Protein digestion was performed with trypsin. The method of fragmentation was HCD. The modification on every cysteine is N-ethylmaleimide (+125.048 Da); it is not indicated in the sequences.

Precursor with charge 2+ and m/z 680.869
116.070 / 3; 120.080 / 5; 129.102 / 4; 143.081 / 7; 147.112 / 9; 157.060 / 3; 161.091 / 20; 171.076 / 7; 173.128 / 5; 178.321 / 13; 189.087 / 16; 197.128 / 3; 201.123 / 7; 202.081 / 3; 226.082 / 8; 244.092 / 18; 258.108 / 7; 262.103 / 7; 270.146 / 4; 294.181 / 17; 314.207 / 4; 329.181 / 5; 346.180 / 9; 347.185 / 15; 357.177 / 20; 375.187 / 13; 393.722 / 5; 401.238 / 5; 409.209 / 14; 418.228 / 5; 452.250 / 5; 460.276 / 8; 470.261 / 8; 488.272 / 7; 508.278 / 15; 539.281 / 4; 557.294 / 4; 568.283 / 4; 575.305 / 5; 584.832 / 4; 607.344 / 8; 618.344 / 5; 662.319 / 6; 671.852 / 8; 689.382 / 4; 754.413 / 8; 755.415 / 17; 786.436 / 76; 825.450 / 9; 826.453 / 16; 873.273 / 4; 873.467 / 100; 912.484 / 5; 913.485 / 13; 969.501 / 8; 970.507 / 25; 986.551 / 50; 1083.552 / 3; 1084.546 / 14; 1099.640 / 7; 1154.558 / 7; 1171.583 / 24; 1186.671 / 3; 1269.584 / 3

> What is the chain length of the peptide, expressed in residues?
It has 14 residues.

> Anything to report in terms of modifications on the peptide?
No, nothing to report.

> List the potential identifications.
SSSLLSPASLAAEK
Confidence in the match: 99%

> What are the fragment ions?
y1-18 129.102, internal-AA 143.081, y1 147.112, b2-18 157.060, internal-SL-28 173.128, internal-SL 201.123, b3-18 244.092, b3 262.103, internal-SLL 314.207, y3-18 329.181, b4-18 357.177, b4 375.187, y8(2+) 393.722, internal-SSLL 401.238, y4 418.228, a5 460.276, b5-18 470.261, b5 488.272, b6-18 557.294, b6 575.305, y12-18(2+) 584.832, y6 618.344, y7 689.382, y8 786.436, y9 873.467, y10 986.551, y11 1099.640, y12 1186.671
Likely interfering peptide: TSSNGSAFVVDFK (2+, m/z 679.83): b2 189.087, y2 294.181, y3 409.209, y4 508.278, y5 607.344, y6 754.413, y7 825.450, y8 912.484, y9 969.501, y10 1083.552